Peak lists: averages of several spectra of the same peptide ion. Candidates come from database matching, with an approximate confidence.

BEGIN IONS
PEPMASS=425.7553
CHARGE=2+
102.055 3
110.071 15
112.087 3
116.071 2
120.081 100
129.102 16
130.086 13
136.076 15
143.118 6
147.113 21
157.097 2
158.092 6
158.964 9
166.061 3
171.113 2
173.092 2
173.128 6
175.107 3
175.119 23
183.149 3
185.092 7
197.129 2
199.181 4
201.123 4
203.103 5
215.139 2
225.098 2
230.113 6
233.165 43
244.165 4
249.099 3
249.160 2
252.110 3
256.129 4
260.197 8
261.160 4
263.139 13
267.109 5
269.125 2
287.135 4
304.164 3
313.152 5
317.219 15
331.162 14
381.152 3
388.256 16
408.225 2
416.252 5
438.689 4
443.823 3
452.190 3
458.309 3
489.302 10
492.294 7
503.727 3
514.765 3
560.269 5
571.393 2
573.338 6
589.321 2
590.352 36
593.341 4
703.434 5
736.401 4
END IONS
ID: FITTAGLK (0.99)
Modifications: none | Calculated monoisotopic mass: 849.4960 Da | Explained intensity: 62%
Annotated peaks: y_1 at 147.113; y_2 at 260.197; y_3 at 317.219; y_4 at 388.256; y_5 at 489.302; y_6 at 590.352; y_7 at 703.434; b_2 at 261.160; y_1-H2O at 129.102; y_1-NH3 at 130.086; a_2 at 233.165; internal GL-CO at 143.118; internal GL at 171.113; internal TA at 173.092; internal TT-CO at 175.107; internal TT-H2O at 185.092; internal IT-H2O at 197.129; internal TT at 203.103; internal IT at 215.139; internal TAG at 230.113; internal TTAG at 331.162; imm F at 120.081

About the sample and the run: The sample analysed here came from Escherichia coli. Peptides were fragmented with HCD.